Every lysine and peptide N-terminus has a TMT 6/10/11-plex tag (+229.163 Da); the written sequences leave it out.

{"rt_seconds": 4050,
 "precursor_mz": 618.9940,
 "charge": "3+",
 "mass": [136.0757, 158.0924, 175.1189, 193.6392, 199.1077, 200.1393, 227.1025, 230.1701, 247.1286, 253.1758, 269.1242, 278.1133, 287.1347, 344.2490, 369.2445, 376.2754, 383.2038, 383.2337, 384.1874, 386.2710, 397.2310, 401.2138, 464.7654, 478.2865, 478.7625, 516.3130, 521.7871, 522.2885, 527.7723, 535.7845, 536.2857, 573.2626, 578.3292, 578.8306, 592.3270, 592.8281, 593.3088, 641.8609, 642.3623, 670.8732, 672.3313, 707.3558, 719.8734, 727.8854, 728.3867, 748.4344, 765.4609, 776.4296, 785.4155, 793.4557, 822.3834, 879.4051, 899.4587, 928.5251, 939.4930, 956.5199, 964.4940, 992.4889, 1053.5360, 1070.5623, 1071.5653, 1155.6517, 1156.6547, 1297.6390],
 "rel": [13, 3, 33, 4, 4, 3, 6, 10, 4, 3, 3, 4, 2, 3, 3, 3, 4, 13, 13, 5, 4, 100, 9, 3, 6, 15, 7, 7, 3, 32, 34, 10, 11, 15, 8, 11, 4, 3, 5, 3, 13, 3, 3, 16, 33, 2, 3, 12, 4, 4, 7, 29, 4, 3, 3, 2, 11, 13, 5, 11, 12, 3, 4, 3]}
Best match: RFPYYNIVGDPER
Conf.: 0.99
Modified residues: only the fixed ones; Precursor mass error: -1.4 ppm; Bond coverage: 8 of 12; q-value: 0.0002; Stretches of unproven order: F2-Y4, G9-D10, P11-E12
Interpreted peaks: 175.12 -> y1 +R | 401.21 -> y3 +PE | 573.26 -> y5 +GD | 287.13 -> y5²⁺ | 672.33 -> y6 +V | 785.42 -> y7 +I | 899.46 -> y8 +N | 386.27 -> b1 +R | 193.64 -> b1²⁺ | 793.46 -> b4 +FPY | 397.23 -> b4²⁺ | 956.52 -> b5 +Y | 478.76 -> b5²⁺ | 1070.56 -> b6 +N | 535.78 -> b6²⁺ | 592.33 -> b7²⁺ +I | 641.86 -> b8²⁺ +V | 727.89 -> b10²⁺ +GD | 158.09 -> y1-NH3 | 383.20 -> y3-H2O | 384.19 -> y3-NH3 | 516.31 -> b2-NH3 | 776.43 -> b4-NH3 | 939.49 -> b5-NH3 | 1053.54 -> b6-NH3 | 765.46 -> a4 | 928.53 -> a5 | 199.11 -> PE-CO internal | 227.10 -> PE internal | 278.11 -> YN internal | 136.08 -> immonium Y | 230.17 -> intact tag | 536.29 -> b6²⁺ isotope | 592.83 -> b7²⁺ isotope | 1071.57 -> b6 isotope

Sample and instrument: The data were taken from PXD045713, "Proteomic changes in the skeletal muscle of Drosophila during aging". Species of origin: Drosophila melanogaster. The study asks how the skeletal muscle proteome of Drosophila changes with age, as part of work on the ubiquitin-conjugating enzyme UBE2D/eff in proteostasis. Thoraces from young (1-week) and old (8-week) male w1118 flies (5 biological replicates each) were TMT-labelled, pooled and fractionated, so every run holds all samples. The sample: run type: fraction series; strain: w1118; material: thorax (skeletal muscle), male; mixed conditions: age 1 week and 8 weeks; fraction: 1. Cleaved with trypsin. Tandem mass spectra were obtained on Orbitrap Fusion by means of HCD fragmentation.